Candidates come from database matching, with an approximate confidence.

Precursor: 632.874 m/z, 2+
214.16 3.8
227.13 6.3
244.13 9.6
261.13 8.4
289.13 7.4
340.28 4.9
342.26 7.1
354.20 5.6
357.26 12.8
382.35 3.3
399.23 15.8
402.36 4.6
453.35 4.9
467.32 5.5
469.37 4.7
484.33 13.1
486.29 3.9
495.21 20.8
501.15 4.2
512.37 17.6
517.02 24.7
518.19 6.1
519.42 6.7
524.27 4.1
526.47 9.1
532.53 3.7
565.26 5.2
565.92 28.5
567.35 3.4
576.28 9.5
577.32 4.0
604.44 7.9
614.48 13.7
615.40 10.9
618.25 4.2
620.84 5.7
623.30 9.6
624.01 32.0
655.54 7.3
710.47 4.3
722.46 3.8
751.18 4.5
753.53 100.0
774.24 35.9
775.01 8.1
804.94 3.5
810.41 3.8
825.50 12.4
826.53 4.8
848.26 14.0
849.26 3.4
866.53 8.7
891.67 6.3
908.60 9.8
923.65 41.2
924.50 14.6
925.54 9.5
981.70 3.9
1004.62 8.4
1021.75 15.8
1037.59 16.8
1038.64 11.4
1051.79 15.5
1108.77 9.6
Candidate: [Carbamidomethyl]-VGQGLPLWLPK
Conf.: moderate, 80%
Assigned peaks:
244.13	y2
357.26	y3
753.53	y6
866.53	y7
923.65	y8
1051.79	y9
1108.77	y10
214.16	b2
342.26	b3
399.23	b4
512.37	b5
722.46	b7
908.60	b8
1021.75	b9
227.13	y2-NH3
340.28	y3-NH3
382.35	b4-NH3
891.67	b8-NH3
1004.62	b9-NH3
484.33	a5
526.47	y9^2 or y4-NH3
624.01	precursor-H2O^2
924.50	y8 iso1

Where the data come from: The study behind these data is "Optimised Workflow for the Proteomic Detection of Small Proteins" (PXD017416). The sample material stems from Bacillus subtilis subsp. subtilis str. 168. Experimental condition: strain: 168 trp+; material: cells; extract: trypsin digest; method: LTQ Orbitrap Elite, CID. The peptides result from digestion with trypsin. The fragmentation method was CID. Fragment masses are of low resolution, good to about 0.5 m/z.